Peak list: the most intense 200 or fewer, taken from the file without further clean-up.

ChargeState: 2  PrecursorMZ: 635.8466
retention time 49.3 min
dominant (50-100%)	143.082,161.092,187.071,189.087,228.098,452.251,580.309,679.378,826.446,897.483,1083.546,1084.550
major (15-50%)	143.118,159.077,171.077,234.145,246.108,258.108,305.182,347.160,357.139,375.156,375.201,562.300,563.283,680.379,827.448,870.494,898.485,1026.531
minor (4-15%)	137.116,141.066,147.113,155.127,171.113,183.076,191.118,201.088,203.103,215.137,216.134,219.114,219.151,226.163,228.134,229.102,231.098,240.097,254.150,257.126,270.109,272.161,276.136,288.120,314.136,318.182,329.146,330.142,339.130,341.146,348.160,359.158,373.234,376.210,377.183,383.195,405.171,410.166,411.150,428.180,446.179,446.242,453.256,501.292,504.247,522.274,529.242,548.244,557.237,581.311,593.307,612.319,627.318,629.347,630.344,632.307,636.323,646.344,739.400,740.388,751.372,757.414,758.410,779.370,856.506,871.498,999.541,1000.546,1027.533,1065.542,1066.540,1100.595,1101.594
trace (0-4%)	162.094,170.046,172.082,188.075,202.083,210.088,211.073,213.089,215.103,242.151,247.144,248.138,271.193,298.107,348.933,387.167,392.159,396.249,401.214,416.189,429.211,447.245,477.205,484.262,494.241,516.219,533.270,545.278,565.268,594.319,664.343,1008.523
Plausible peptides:
  GLTELQQQFAK[Label:13C(6)15N(2)], 90%
Modified residues: a heavy SILAC label on K11
Elemental formula: C50[13C]6H91N13[15N]2O18
Calculated monoisotopic mass: 1269.6809 Da
Mass error: -1.7 ppm
Matched intensity: 9%
Bond coverage: 9 of 10
Protein's organism: Homo sapiens
Precursor neutral mass: 1269.679 Da
Stretches of unproven order: G1-L2
Peak assignments: 137.12 y1-H2O | 143.12 a2 | 155.13 y1 | 171.11 b2 | 226.16 y2 | 254.15 b3-H2O | 272.16 b3 | 373.23 y3 | 383.20 b4-H2O | 484.26 y4-NH3 | 501.29 y4 | 612.32 y5-NH3 | 629.35 y5 | 740.39 y6-NH3 | 757.41 y6 | 870.49 y7 | 871.50 y7 13C | 999.54 y8 | 1000.55 y8 13C | 1100.60 y9 | 1101.59 y9 13C

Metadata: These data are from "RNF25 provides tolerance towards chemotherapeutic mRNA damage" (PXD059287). The sample analysed here came from Homo sapiens. SILAC HAP1 lysates (RIPA, 500 mM NaCl, sonication) pooled 1:1:1, acetone precipitated, trypsin digested; diGly antibody or TiO2 enrichment, SCX fractionation, StageTips; nanoLC C18 55 cm, DDA top15 HCD on Orbitrap. Sample details: strain: HAP1; material: cells; dose: 5 µM; time: 4 hours; extract: diGly (ubiquitin remnant) peptide enrichment. The digestion used trypsin. Fragment spectra were generated by HCD and measured on Q Exactive Plus.